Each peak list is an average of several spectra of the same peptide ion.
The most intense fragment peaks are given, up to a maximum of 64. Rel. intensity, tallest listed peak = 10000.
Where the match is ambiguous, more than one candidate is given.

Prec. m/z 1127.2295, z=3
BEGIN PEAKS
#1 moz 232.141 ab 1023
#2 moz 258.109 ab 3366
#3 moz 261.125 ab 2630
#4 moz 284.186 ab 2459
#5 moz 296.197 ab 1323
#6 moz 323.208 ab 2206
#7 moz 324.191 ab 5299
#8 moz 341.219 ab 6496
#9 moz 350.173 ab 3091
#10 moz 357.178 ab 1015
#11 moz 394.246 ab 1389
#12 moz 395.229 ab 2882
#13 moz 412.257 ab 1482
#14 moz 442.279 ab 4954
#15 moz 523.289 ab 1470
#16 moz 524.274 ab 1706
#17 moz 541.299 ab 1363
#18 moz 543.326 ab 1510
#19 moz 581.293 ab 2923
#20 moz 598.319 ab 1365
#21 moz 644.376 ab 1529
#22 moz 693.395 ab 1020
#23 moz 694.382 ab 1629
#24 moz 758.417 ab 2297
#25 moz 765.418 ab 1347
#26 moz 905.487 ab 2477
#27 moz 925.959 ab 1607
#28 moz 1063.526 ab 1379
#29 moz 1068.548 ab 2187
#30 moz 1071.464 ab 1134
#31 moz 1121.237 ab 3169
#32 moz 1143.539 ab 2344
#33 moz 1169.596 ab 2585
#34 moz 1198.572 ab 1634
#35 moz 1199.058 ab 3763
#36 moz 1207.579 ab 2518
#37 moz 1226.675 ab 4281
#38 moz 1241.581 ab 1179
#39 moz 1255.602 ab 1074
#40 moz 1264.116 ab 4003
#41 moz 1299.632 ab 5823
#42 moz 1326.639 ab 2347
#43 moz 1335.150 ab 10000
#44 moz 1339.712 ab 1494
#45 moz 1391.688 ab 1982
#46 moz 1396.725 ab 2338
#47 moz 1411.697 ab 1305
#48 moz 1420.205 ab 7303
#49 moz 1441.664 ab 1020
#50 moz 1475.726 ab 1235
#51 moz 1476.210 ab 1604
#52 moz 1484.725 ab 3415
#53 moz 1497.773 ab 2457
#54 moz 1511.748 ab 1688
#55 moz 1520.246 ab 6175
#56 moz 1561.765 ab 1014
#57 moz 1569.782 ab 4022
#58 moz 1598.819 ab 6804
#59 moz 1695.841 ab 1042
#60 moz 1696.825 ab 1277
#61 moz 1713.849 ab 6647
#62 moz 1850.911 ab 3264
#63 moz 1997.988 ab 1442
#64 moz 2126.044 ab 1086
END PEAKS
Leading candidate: QLVAEGIAAIQC[Carbamidomethyl]GAFHN[Deamidated]TTGGLTYFNTTPLGR, high
Modified residues: carbamidomethylation on C12 and deamidation on N17 | Taxon: Escherichia coli | Order not shown by the fragments: Q1-L2, G13-A14, G21-L22, P29-L30, G31-R32
Matched peaks: 232.141 (y2), 258.109 (int AEG), 323.208 (b3-H2O), 324.191 (b3-NH3), 341.219 (b3), 357.178 (int VAEG), 394.246 (b4-H2O), 395.229 (b4-NH3), 412.257 (b4), 442.279 (y4), 523.289 (b5-H2O), 524.274 (b5-NH3), 541.299 (b5), 543.326 (y5), 581.293 (b6-NH3), 598.319 (b6), 644.376 (y6), 693.395 (b7-H2O), 694.382 (b7-NH3), 758.417 (y7), 765.418 (b8-NH3), 905.487 (y8), 925.959 (y17(2+)), 1063.526 (y20(2+)), 1068.548 (y9), 1121.237 (prec-H2O(3+)), 1143.539 (y21(2+)), 1169.596 (y10), 1198.572 (y22-H2O(2+)), 1199.058 (y22-NH3(2+)), 1207.579 (y22(2+)), 1255.602 (y23-NH3(2+)), 1264.116 (y23(2+)), 1299.632 (y24(2+)), 1326.639 (y25-NH3(2+)), 1335.150 (y25(2+)), 1339.712 (y12), 1391.688 (y26(2+)), 1396.725 (y13), 1411.697 (y27-NH3(2+)), 1420.205 (y27(2+)), 1475.726 (y28-H2O(2+)), 1476.210 (y28-NH3(2+)), 1484.725 (y28(2+)), 1497.773 (y14), 1520.246 (y29(2+)), 1569.782 (y30(2+)), 1598.819 (y15), 1695.841 (y16-H2O), 1696.825 (y16-NH3), 1713.849 (y16), 1850.911 (y17), 1997.988 (y18), 2126.044 (y20)

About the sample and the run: The biological source of the sample is Escherichia coli. Fragmentation: HCD.